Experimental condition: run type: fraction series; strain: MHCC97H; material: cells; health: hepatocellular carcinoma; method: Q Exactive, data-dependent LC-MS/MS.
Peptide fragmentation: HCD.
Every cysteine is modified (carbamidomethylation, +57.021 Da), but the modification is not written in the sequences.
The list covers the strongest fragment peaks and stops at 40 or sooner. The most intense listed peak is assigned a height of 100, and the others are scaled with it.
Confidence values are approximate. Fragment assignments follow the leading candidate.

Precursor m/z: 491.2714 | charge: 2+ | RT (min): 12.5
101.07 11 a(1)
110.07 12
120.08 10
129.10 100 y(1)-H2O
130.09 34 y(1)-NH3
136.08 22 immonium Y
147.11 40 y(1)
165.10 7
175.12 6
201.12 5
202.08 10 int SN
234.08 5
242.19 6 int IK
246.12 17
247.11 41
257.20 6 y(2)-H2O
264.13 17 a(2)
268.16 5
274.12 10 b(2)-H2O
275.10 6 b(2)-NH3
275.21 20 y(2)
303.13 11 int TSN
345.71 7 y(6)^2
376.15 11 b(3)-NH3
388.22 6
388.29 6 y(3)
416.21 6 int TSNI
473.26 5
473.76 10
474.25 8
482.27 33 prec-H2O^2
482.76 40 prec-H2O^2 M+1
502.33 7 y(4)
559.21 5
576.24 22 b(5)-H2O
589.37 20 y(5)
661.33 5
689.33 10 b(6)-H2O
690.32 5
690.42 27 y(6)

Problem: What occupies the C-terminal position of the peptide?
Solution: Residue: lysine (K).

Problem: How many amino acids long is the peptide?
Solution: A total of 8 residues.

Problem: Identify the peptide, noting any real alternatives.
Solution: QYTSNIKK - very high, 99%